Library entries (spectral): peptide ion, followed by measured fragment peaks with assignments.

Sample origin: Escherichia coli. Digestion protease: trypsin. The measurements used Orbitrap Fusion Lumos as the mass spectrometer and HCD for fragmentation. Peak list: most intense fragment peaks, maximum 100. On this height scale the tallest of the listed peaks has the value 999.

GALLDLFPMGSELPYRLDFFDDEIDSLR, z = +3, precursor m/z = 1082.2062
175.119 11 y1
178.284 17
178.289 117
197.129 14
204.135 15
242.150 82 b3
327.240 17 a4
342.203 24 internal LLD
355.235 38 b4
357.178 25
375.236 43 y3
442.267 11 a5
452.252 21 b5-H2O
470.262 49 b5
486.236 14
504.247 16
555.351 13 a6
572.309 18
583.346 73 b6
599.320 19
617.331 47
685.394 13
702.373 20
702.420 24 a7
712.405 20 b7-H2O
730.416 144 b7
732.390 19 y6
795.384 27
839.401 14
847.418 24 y7
908.467 11
921.005 11
922.008 16
950.960 40 y15++
951.461 51 y15++ isotope
1007.500 19 y16++
1021.552 13
1040.184 16
1072.524 10
1076.204 10 prec-H2O+++
1112.570 25
1115.538 16 y18++
1144.050 31 y19++
1209.573 18 y20++
1249.090 12 y21-H2O++
1256.581 32 y10
1258.097 588 y21++
1258.598 999 y21++ isotope
1323.129 15 y22-NH3++
1331.632 174 y22++
1332.133 366 y22++ isotope
1345.690 11
1388.174 62 y23++
1402.736 37
1403.739 49
1407.703 12
1445.688 82 y24++
1446.189 217 y24++ isotope
1502.230 17 y25++
1502.733 44 y25++ isotope
Probability: 99%

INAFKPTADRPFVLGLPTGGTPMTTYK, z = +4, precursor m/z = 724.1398
157.134 18
171.113 48 internal LG
178.287 66
181.098 15 internal PT-H2O
199.108 32 internal PT
228.135 35 b2
238.119 22 internal PTG-H2O
256.130 11 internal PTG
276.171 15 internal FK
299.172 54 b3
310.177 13 y2
313.151 11 internal PTGG
333.157 11 internal NAF
370.687 101 y6++
386.205 11
396.189 19
401.220 11
411.225 16 y3
414.200 22 internal PTGGT
418.246 24 a4
421.211 11 y7++
446.241 34 b4
469.228 20 y9-H2O++
512.273 17 y4
543.306 29 b15+++
543.640 39 b15+++ isotope
559.273 13
568.278 163 y11-H2O++
577.284 440 y11++
581.000 20 b16+++
623.280 19
643.313 12 y5
647.034 20 b18+++
647.368 27 b18+++ isotope
660.038 28
679.379 16
685.048 11 b20+++
700.891 11
701.392 12
703.396 19
708.881 15
709.134 12
712.728 10
713.062 22
715.136 56
715.386 121
715.636 58
718.731 28 b21+++
719.065 48 b21+++ isotope
719.638 444 prec-H2O++++
719.888 999 prec-NH3++++
720.139 660 prec-NH3++++ isotope
729.401 50 b13++
740.367 247 y6
757.433 18
758.414 11
785.943 30 b14++
805.946 14 b15-NH3++
814.454 419 b15++
841.414 25 y7
849.449 11
850.455 11
856.451 11
856.999 93
862.487 24 b16-NH3++
870.996 831 b16++
872.436 10
898.437 78 y8
927.825 13
937.448 35 y9-H2O
955.458 166 y9
970.047 21 b18++
970.549 37 b18++ isotope
997.549 15
998.556 18 b19++
1027.068 30 b20++
1027.570 42 b20++ isotope
1038.496 22 y10-H2O
1048.481 10
1052.612 12
1053.616 16
1054.571 31
1056.507 112 y10
1066.491 90
1068.587 11 b21-H2O++
1069.089 17 b21-NH3++
1077.592 27 b21++
1135.549 69 y11-H2O
1139.660 19
1153.559 110 y11
1167.656 80
1295.751 27
1442.818 11
Probability: 99%

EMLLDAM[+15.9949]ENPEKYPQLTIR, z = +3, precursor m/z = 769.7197
157.134 181
175.120 61 y1
178.285 355
178.290 213
185.093 63
185.129 111
189.106 53
199.181 55
216.099 51
228.135 198
233.096 120 a2
242.114 72
242.151 63
242.187 66
251.122 117
261.091 138 b2
284.198 95
341.220 61
356.166 131 b3-H2O
364.228 100 y6++
370.174 75
374.175 119 b3
388.184 59
412.258 202
432.258 70
445.210 50
468.211 70
469.250 66 b4-H2O
486.222 243
497.348 61
525.342 285
533.307 116
577.333 109
584.278 65 b5-H2O
585.291 206
622.857 57 y10++
634.355 373
645.331 84 y16+++
651.846 51
654.386 115
683.026 63 y17+++
683.359 96 y17+++ isotope
688.676 106
698.826 50
708.383 61
718.333 101
727.450 296 y6
727.839 59
730.882 90
733.424 377
740.398 312
744.402 56 y12++
751.401 83
757.417 94
757.752 235
760.886 59
763.380 104
763.420 75
763.716 215 prec-H2O+++
777.361 67
784.383 53
787.424 120
790.945 55
817.918 126 y13++
836.958 51
837.460 68
839.471 216
846.508 223
853.436 335 y14++
853.482 64
878.951 132 y15-CH4SO++
881.935 137
890.515 104 y7
894.497 53
894.993 78
896.012 87
902.444 68 y15-NH3++
903.502 62
904.005 113
910.503 230
910.950 999 y15++
931.467 57
935.494 120 y16-CH4SO++
960.045 107
960.544 151
967.493 562 y16++
992.036 101 y17-CH4SO++
996.062 74
1011.551 196
1014.522 70
1015.021 100 y17-H2O++
1024.035 344 y17++
1024.578 121
1074.598 74
1117.627 112
1182.512 100
1216.694 51
1244.705 77 y10
1295.599 98
1330.742 72
Probability: 99%

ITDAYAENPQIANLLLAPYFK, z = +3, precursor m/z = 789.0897
173.129 316
178.288 163
186.088 37 internal AN
187.145 74 a2
200.140 44 internal NL-CO
201.124 180
215.140 116 b2
226.120 155 internal PQ
227.176 33 internal LL
228.135 40 internal NL
233.129 34 internal PY-CO
249.124 38
261.125 54 internal PY
277.119 66
288.120 56 internal TDA
294.182 122 y2
299.173 49 internal IAN
312.157 42 b3-H2O
330.167 98 b3
339.204 41 internal PQI
348.193 77
373.210 40 a4
391.163 56
401.205 155 b4
408.194 48 internal PYF
412.257 37 internal IANL
451.184 64 internal TDAY
477.237 35
488.227 41
496.740 71
518.783 64
522.221 46
524.285 81 internal PQIAN
536.274 52 a5
540.244 38
543.744 33
546.258 39 b5-H2O
552.256 121
554.300 999 y4
564.269 187 b5
576.296 49
602.365 86
608.799 212
625.337 669 y5
635.307 90 b6
637.370 84 internal PQIANL
638.329 54
644.317 116
651.265 45
653.328 33
684.334 185
687.339 47
701.339 100
704.364 42
722.352 176
735.925 53 y13-NH3++
738.422 727 y6
744.439 240 y13++
748.873 44
749.369 45
751.413 74
757.879 864
764.350 179 b7
783.416 54 prec-NH3+++
801.459 51 y14++
805.911 41
814.423 264
831.403 699
851.506 750 y7
861.366 85 b8-NH3
870.965 160
878.392 283 b8
880.455 64
887.945 242
901.500 34 y16++
906.484 107
934.576 37
944.967 550
951.493 104
964.590 160 y8
983.032 46 y17++
983.533 63 y17++ isotope
1000.484 45
1009.488 493
1074.514 43
1078.634 338 y9
1083.022 781
1086.479 36 b10-NH3
1103.505 236 b10
1114.558 60
1132.644 67 y10-NH3
1149.671 408 y10
1160.639 33
1216.588 103 b11
1262.756 130 y11
1287.626 79 b12
1300.620 37
1401.668 90 b13
1487.868 55 y13
1514.752 61 b14
Probability: 99%